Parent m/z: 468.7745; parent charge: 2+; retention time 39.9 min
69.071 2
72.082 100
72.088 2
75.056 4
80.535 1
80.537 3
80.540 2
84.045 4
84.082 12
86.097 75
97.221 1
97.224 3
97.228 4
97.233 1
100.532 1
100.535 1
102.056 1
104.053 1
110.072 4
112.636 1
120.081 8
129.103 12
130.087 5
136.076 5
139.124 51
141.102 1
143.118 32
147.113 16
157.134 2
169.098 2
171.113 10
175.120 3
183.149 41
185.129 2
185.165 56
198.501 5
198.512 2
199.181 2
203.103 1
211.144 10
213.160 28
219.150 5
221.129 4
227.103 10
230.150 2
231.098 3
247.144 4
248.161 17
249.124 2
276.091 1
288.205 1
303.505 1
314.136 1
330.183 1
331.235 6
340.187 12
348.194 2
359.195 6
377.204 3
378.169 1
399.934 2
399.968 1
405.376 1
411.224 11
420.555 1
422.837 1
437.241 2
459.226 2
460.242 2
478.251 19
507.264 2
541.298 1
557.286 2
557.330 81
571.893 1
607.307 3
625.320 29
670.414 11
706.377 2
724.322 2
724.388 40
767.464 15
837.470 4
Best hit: VLVFTETK, high, 99%
Modifications: none; Theoretical neutral mass: 935.5328 Da; Intensity explained: 56%; Bond coverage: 7 of 7; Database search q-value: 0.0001; Precursor neutral mass: 935.534 Da
What each peak is: 72.082 [immonium V]; 84.045 [immonium E-H2O]; 84.082 [immonium K-NH3]; 86.097 [immonium L/I]; 102.056 [immonium E]; 120.081 [immonium F]; 129.103 [y1-H2O]; 130.087 [y1-NH3]; 147.113 [y1]; 185.165 [a2]; 203.103 [internal TE-CO]; 213.160 [b2]; 219.150 [internal VF-CO]; 221.129 [internal FT-CO]; 230.150 [y2-H2O]; 231.098 [internal TE]; 247.144 [internal VF]; 248.161 [y2]; 249.124 [internal FT]; 330.183 [internal VFT-H2O]; 348.194 [internal VFT]; 359.195 [y3-H2O]; 377.204 [y3]; 460.242 [y4-H2O]; 478.251 [y4]; 607.307 [y5-H2O]; 625.320 [y5]; 706.377 [y6-H2O]; 724.388 [y6]; 837.470 [y7]
Probably mixed in: VAPLPEIAK [z=2] - 171.113 [b2]; 331.235 [y3]; 557.330 [y5]; 670.414 [y6]; 767.464 [y7]

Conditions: Sample from Schistosoma mansoni. Sample conditions: material: esophageal fragment; time: adult, 45 days after mouse infection. Protease for the digest: trypsin.